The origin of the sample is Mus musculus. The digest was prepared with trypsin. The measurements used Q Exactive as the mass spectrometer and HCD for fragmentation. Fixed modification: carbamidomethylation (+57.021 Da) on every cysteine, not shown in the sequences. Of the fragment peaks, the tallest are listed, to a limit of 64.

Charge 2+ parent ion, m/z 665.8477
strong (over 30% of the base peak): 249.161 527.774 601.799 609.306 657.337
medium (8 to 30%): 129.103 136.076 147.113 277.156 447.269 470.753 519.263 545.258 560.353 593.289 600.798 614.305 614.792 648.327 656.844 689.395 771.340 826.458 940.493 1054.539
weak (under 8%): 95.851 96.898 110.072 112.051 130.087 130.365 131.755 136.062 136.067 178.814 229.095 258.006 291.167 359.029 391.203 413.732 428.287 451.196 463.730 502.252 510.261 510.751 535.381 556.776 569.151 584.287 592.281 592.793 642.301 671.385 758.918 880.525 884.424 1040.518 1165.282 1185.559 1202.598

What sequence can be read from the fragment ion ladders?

Precursor m/z 665.8477 at 2+ works out to 1329.681 Da neutral mass.

y series, C-terminal residue first, counted from water plus a proton (19.018):
y1 147.113: +128.095 = K
y3 291.167: +144.054 = perhaps G + S (order unknown)
y4 447.269: +156.102 = R
y5 560.353: +113.084 = L/I
y6 689.395: +129.042 = E
y7 826.458: +137.063 = H
y8 940.493: +114.035 = N
y9 1054.539: +114.046 = N
How far from the last y ion to MH+? 276.15 = perhaps L/I + Y (order unknown)

Beginning at a proton (1.007), read the b ions from the N-terminus:
b2 277.156: +276.149 = perhaps L/I + Y (order unknown)
b3 391.203: +114.047 = N
b5 642.301: +251.098 = perhaps H + N (order unknown)
b6 771.340: +129.039 = E
b7 884.424: +113.084 = L/I
b8 1040.518: +156.094 = R
How far from the last b ion to MH+ minus water? 272.16 = an unassigned stretch

Sequence with mass gaps: (276.149 Da)NNHELR(144.054 Da)K. L = Leu or Ile.

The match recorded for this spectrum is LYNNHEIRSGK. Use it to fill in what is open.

Gap 276.149 -> LY (276.147)
Gap 144.054 -> SG (144.053)
Its calculated mass is 1329.679 Da, and the precursor gives 1329.681.

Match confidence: 0.99
What each peak is:
- y1, 147.113
- y3, 291.167
- y4, 447.269
- y5, 560.353
- y6, 689.395
- y7, 826.458
- y7++, 413.732
- y8, 940.493
- y8++, 470.753
- y9, 1054.539
- y9++, 527.774
- y10++, 609.306
- b2, 277.156
- b3, 391.203
- b5, 642.301
- b6, 771.340
- b7, 884.424
- b8, 1040.518
- b10++, 592.793
- y1-H2O, 129.103
- y1-NH3, 130.087
- y6-H2O, 671.385
- y9-NH3++, 519.263
- y10-NH3++, 600.798
- b10-NH3++, 584.287
- a2, 249.161
- a5, 614.305
- prec-H2O++, 656.844
- prec-NH3++, 657.337
- int(NN), 229.095
- immonium H, 110.072
- immonium Y, 136.076